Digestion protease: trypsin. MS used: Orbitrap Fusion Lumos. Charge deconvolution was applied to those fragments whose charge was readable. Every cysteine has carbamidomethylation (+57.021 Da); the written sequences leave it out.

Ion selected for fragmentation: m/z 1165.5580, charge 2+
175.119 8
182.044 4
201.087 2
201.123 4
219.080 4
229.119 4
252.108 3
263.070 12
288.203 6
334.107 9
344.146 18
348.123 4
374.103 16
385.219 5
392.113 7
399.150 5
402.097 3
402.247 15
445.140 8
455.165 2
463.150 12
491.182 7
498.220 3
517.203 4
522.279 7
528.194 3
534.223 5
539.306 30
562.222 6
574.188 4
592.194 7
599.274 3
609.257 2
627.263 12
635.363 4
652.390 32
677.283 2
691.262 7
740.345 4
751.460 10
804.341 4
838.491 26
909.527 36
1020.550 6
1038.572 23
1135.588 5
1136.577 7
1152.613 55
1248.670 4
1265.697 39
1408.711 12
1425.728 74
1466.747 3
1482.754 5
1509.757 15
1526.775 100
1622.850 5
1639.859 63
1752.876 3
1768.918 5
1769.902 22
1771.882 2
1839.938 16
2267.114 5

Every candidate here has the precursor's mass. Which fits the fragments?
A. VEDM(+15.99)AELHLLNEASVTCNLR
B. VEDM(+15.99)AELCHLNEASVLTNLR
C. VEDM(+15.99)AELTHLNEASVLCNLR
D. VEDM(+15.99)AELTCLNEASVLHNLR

D
Totals of matched b and y ions: 13 for A, 13 for B, 14 for C and 22 for D.

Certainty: very strong
Peak identities: 175.12 is y1, 201.09 is internal-AE, 201.12 is a2, 219.08 is internal-M(+15.99)A, 229.12 is b2, 252.11 is internal-HN, 263.07 is internal-DM(+15.99), 288.20 is y2, 334.11 is internal-DM(+15.99)A, 344.15 is b3, 348.12 is internal-M(+15.99)AE, 374.10 is internal-EDM(+15.99)-18, 385.22 is y3-17, 392.11 is internal-EDM(+15.99), 402.25 is y3, 463.15 is internal-EDM(+15.99)A, 491.18 is b4, 498.22 is b5-64, 522.28 is y4-17, 534.22 is a5, 539.31 is y4, 562.22 is b5, 627.26 is b6-64, 635.36 is y5-17, 652.39 is y5, 691.26 is b6, 740.35 is b7-64, 751.46 is y6, 804.34 is b7, 838.49 is y7, 909.53 is y8, 1020.55 is y9-18, 1038.57 is y9, 1135.59 is y10-17, 1152.61 is y10, 1248.67 is y11-17, 1265.70 is y11, 1408.71 is y12-17, 1425.73 is y12, 1509.76 is y13-17, 1526.78 is y13, 1639.86 is y14, 1768.92 is y15, 1839.94 is y16